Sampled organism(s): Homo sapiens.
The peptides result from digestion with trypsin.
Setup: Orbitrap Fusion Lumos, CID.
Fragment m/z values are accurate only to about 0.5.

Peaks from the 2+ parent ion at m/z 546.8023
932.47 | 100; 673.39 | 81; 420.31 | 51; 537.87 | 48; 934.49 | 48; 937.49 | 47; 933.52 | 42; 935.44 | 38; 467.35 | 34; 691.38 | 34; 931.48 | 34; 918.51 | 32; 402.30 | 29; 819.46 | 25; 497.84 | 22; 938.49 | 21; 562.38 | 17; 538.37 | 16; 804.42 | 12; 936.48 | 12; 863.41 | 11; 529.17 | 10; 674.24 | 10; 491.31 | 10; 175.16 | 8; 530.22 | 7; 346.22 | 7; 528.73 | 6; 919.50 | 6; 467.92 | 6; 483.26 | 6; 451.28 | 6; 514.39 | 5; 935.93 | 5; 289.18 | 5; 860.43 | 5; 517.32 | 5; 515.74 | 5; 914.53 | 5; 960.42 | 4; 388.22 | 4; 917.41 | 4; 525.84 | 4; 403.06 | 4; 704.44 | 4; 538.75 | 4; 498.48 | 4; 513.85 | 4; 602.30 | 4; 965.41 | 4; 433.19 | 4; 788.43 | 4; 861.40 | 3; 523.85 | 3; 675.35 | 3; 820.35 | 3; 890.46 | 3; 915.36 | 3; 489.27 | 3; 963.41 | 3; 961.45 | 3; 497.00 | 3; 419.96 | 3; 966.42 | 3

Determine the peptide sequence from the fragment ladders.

Precursor (2+) at m/z 546.8023: neutral mass 1091.590 Da.

y ladder, read from the C-terminal end, beginning with water plus a proton (19.018):
y1 175.16: +156.14 = R
y3 402.30: +227.14 = a gap consistent with A + R, or L/I + N, or Q + V
y5 602.30: +200.00 = a gap consistent with A + E, or L/I + S, or T + V
y6 673.39: +71.09 = A
Between the last y ion and the whole peptide (MH+): 419.21 = D with the terminal +304.21

b ions in order from the N-terminus, measured from a proton (1.007):
b1 420.31: +419.30 = D with the terminal +304.21
b2 491.31: +71.00 = A
b3 562.38: +71.07 = A
b4 691.38: +129.00 = E
b5 819.46: +128.08 = Q
b6 918.51: +99.05 = V
Subtracting water and the last b ion from MH+: 156.08 = R

The matched peptide is [+304.2071]-DAAEQVR, calculated mass 1091.590 Da.

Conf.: 98%
Peak identities:
m/z 175.16: y1
m/z 402.30: y3
m/z 602.30: y5
m/z 673.39: y6
m/z 420.31: b1
m/z 491.31: b2
m/z 562.38: b3
m/z 691.38: b4
m/z 819.46: b5
m/z 918.51: b6
m/z 514.39: y4-NH3
m/z 537.87: p-H2O^2+
m/z 674.24: y6 iso1
m/z 820.35: b5 iso1
m/z 919.50: b6 iso1